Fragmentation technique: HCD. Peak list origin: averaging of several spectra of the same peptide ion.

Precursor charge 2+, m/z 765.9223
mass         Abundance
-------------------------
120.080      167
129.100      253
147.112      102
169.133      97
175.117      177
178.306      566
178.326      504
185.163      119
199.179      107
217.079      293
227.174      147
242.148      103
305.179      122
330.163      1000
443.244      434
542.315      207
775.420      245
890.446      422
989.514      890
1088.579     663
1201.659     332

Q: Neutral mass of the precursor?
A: Taking the proton mass 1.00728 off the m/z and then multiplying by 2 gives 1529.830 Da.

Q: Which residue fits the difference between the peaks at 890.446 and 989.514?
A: Taking the difference yields 99.068, in agreement with valine (V), residue mass 99.068.

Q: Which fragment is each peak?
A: y1 +K 147.112; y3 +GT 305.179; y7 775.420; y8 +D 890.446; y9 +V 989.514; y10 +V 1088.579; y11 +L 1201.659; b2 +TD 217.079; b3 +I 330.163; b4 +L 443.244; b5 +V 542.315; y1-H2O 129.100; int. IL-CO 199.179; int. IL 227.174

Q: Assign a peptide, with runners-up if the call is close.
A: TDILVVDNLKDGTK
Assignment confidence: 99%

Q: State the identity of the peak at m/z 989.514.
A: m/z 989.514 is identified as y9, representing the last 9 residues (VDNLKDGTK), charge 1+.

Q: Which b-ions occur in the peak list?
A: b2, b3, b4 and b5.